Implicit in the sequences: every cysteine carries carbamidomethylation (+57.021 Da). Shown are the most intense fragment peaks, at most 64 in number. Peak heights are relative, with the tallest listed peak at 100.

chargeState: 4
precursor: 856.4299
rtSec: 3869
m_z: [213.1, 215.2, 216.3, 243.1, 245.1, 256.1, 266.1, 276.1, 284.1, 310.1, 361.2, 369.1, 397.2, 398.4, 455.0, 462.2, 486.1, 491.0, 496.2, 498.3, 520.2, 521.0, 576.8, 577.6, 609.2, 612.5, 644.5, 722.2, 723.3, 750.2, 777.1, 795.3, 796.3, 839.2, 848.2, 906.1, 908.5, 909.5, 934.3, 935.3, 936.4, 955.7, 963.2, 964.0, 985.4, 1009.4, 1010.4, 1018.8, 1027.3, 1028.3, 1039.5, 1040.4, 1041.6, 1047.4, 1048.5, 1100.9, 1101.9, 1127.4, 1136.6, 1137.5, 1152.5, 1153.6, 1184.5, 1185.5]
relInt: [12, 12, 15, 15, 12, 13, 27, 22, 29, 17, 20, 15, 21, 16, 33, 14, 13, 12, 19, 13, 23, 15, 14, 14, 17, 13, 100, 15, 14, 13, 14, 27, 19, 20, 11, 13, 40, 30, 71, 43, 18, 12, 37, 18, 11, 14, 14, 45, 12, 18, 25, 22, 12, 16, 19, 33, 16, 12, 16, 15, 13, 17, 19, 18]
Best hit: ATHPLFQIMLAFQNTPDAELHLPDMESSLR, 0.99
PTMs: none; Molecular formula: C152H236N40O46S2; Theoretical neutral mass: 3421.6799 Da; Mass error: +3.1 ppm; Matched intensity: 35%; Bond coverage: 12 of 29; From protein: Dimodular nonribosomal peptide synthase (dhbF, P45745); Species: Bacillus subtilis; Precursor neutral mass: 3421.690 Da
Annotation:
mz,ion
462.2,y4
722.2,y6
934.3,y8
1047.4,y9
1184.5,y10
1100.9,y19 2+
310.1,b3
520.2,b5
795.3,b7
908.5,b8
455.0,b8 2+
1039.5,b9
1152.5,b10
576.8,b10 2+
612.5,b11 2+
906.1,b16 2+ or y16 2+
963.2,y17 2+ or b17 2+
935.3,y8 isotope

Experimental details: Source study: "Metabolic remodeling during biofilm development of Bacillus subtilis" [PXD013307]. The sample was prepared from Bacillus subtilis subsp. subtilis NCIB 3610 = ATCC 6051 = DSM 10. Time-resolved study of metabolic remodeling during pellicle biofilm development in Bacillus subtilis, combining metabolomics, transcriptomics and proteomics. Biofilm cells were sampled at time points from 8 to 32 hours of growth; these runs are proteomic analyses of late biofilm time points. Sample conditions: strain: NCIB 3610; material: pellicle biofilm cells; time: 32 h. Digestion: trypsin. The spectra were recorded with HCD fragmentation. Fragment tolerance: 0.5 m/z.